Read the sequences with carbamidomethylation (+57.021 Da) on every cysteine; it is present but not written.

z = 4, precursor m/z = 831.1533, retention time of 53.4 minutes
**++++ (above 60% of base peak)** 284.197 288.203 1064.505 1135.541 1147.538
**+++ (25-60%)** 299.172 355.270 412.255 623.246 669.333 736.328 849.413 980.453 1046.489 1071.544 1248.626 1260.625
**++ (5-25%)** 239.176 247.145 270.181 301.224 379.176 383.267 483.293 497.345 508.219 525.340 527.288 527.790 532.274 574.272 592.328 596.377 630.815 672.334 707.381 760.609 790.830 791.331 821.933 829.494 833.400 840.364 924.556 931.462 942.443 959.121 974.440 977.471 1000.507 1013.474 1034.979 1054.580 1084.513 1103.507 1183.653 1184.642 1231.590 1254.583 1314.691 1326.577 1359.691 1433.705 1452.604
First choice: LGLVN(+0.98)GLM(+15.99)TTVHSYTN(+0.98)DQVLTDVYHEDLR
Match confidence: medium, 65%
Precursor neutral mass: 3320.584 Da
Identified fragments: y2 = 288.20 | b3 = 284.20 | y9 = 1147.54 | y10 = 1260.63 | y25+++ = 980.45 | y8 = 1046.49 | y5 = 669.33 | a4 = 355.27 | b10-NH3 = 1000.51 | y18++ = 1103.51 | y26+++ = 1013.47 | y7 = 931.46 | y10++ = 630.82 | y11 = 1359.69 | y17++ = 1034.98 | y9++ = 574.27 | y4 = 532.27 | internal GLV = 270.18 | b4 = 383.27

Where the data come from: The sample was prepared from Cupriavidus necator H16. Recorded for this sample: strain: H16 (DSM 428); genome: GCA_000009285.2; material: whole cells; setting: chemostat steady state; medium: minimal medium, ammonium limitation (fructose carbon source); dilution rate: 0.25 per hour. Peptides were generated by digestion with trypsin. MS instrument: Q Exactive HF | fragmentation: HCD.